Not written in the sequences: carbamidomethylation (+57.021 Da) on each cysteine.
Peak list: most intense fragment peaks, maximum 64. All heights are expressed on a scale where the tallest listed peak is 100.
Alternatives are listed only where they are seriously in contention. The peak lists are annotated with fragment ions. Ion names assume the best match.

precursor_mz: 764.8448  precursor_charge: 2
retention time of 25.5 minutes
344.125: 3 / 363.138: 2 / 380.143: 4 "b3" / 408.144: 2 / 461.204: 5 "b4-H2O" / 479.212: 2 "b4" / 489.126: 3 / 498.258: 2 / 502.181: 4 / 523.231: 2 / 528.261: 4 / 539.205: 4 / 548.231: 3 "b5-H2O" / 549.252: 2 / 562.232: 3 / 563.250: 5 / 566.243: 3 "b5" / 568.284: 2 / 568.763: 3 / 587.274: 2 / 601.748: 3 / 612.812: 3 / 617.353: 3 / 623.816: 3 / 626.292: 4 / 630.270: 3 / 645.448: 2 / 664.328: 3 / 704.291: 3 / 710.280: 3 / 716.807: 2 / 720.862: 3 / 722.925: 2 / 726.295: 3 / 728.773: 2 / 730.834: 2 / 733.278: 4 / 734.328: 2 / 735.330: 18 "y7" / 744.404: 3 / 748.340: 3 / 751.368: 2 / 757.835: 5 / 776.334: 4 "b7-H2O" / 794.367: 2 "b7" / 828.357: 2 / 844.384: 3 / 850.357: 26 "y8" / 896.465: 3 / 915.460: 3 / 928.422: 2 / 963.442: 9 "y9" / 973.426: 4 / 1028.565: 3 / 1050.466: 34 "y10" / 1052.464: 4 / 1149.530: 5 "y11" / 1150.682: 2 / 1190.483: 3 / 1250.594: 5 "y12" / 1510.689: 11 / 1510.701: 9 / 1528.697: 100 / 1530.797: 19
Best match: DYTVSLDDGSAETR
ID confidence: 90%
PTMs: none
Theoretical neutral mass: 1527.6689 Da
Precursor mass error: +4.0 ppm
Share of listed intensity explained: 31%
Cleavages seen: 6 of 13
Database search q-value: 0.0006
Order taken from the database: D1-Y2, D8-R14

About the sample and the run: Protease used: trypsin. The instrument used was timsTOF Pro.